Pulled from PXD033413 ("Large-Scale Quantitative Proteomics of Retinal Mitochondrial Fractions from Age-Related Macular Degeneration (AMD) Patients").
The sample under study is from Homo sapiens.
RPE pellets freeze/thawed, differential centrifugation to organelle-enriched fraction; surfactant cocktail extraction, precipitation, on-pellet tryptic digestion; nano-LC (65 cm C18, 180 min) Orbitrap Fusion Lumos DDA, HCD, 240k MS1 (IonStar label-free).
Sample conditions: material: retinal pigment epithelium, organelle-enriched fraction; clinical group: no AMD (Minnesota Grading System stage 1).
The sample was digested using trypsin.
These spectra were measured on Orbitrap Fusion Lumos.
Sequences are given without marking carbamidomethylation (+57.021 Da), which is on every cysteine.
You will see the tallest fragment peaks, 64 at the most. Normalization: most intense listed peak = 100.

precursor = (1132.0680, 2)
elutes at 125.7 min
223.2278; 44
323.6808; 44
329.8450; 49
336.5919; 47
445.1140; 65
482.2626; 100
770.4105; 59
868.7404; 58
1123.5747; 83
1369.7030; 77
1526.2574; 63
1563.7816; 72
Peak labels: 482.26 -> b5, 770.41 -> y7, 1123.57 -> p-17^2, 1369.70 -> y12, 1563.78 -> y14
Leading candidate: (pyro)-QVTLGAFGHEEEVISNPLSPR
Chance of being right: 60%
Alternative assignments: nothing close
Observed mass: 2262.121 Da